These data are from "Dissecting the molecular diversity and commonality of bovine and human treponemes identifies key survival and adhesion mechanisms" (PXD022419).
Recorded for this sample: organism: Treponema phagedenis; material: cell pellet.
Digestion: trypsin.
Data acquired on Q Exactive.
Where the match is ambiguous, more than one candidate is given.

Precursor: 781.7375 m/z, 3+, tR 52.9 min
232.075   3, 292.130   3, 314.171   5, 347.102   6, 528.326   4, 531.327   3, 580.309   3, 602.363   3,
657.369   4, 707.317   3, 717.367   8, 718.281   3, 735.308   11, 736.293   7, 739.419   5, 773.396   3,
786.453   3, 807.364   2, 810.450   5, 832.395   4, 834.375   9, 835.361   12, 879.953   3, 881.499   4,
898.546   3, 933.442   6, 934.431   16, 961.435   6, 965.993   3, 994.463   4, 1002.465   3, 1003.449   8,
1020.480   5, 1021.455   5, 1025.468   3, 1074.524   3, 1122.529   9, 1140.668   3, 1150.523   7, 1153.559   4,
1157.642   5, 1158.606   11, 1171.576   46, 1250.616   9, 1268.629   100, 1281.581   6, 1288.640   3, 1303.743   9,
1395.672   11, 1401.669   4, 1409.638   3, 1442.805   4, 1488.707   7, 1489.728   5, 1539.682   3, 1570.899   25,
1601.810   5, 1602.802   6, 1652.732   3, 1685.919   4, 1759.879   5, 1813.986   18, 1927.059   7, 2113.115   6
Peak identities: 531.33 = y5; 602.36 = y6; 739.42 = y7; 810.45 = y8; 881.50 = y9; 1158.61 = y12; 1401.67 = y14; 1488.71 = y15; 1601.81 = y16; 314.17 = b3; 1602.80 = y16 M+1
ID: AIEVATGVLSNEGGYAAHASVVAR as its M+1 isotope
How sure: 90%
PTMs: none; Formula: C101H164N30O34; Theoretical neutral mass: 2341.2026 Da; Matched intensity: 11%; Neutral mass: 2342.191 Da (M+1 peak)
Likely also present: QAEGETHVVSFNQENWPPLEDHSFAQK (4+), giving 580.31 = y5; 717.37 = y6; 832.40 = y7; 961.44 = y8; 1074.52 = y9; 1171.58 = y10; 1268.63 = y11